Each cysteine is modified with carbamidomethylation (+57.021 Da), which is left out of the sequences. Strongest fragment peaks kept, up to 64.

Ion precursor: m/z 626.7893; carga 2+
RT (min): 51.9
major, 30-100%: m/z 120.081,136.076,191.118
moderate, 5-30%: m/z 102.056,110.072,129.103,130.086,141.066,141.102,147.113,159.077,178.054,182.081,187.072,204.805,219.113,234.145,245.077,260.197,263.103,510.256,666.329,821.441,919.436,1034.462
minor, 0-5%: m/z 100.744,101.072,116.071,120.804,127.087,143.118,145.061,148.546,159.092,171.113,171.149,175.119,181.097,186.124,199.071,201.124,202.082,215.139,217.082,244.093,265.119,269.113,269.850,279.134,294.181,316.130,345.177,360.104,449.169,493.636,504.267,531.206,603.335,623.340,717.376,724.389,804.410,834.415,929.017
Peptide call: AFDDSNVEDLK (99%)
Calculated monoisotopic mass: 1251.5619 Da
Precursor error: +1.7 ppm
Explained intensity: 54%
Cleavages seen: 8 of 10
Precursor neutral mass: 1251.564 Da
Stretches of unproven order: A1-F2, E8-D9
Fragment assignments: imm(E) (102.056) | imm(F) (120.081) | y1-H2O (129.103) | y1-NH3 (130.086) | y1 (147.113) | a2 (191.118) | int. SN (202.082) | int. ED-CO (217.082) | b2 (219.113) | int. ED (245.077) | y2 (260.197) | int. FD (263.103) | b3-H2O (316.130) | b4 (449.169) | y4 (504.267) | y5 (603.335) | y6 (717.376) | y7 (804.410) | y8 (919.436) | y9 (1034.462)

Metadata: The proteins had been digested by trypsin. Instrument: Q Exactive.